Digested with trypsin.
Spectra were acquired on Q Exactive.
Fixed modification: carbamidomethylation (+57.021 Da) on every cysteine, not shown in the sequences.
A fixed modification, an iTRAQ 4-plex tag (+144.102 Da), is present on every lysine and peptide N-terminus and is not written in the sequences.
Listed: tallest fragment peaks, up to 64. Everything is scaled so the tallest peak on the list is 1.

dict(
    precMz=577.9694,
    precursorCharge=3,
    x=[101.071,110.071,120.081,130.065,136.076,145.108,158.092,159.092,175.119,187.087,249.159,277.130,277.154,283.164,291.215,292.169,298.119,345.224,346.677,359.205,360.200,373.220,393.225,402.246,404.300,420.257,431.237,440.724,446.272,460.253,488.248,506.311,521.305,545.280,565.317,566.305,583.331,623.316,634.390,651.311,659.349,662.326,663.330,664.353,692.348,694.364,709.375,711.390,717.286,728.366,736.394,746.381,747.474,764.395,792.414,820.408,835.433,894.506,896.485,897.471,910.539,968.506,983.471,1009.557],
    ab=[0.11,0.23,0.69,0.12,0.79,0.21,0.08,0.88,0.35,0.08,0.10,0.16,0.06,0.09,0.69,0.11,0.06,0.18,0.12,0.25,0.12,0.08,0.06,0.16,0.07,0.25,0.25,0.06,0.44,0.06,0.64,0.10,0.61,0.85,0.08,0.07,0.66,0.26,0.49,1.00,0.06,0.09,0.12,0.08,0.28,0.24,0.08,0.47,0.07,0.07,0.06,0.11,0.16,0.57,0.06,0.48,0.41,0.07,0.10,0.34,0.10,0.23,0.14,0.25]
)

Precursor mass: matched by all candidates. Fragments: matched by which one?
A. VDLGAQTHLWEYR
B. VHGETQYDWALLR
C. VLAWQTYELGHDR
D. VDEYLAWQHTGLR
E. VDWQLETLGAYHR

D (VDEYLAWQHTGLR).

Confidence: 99%
Peak labels:
- 175.119: y1+
- 345.224: y3+
- 446.272: y4+
- 583.331: y5+
- 292.169: y5++
- 711.390: y6+
- 897.471: y7+
- 968.506: y8+
- 359.205: b2+
- 488.248: b3+
- 651.311: b4+
- 764.395: b5+
- 835.433: b6+
- 158.092: y1-NH3+
- 565.317: y5-H2O+
- 566.305: y5-NH3+
- 283.164: y5-H2O++
- 694.364: y6-NH3+
- 440.724: y7-NH3++
- 746.381: b5-H2O+
- 460.253: a3+
- 623.316: a4+
- 249.159: int YL-CO
- 277.154: int YL
- 101.071: immonium Q
- 110.071: immonium H
- 136.076: immonium Y
- 159.092: immonium W
- 145.108: whole tag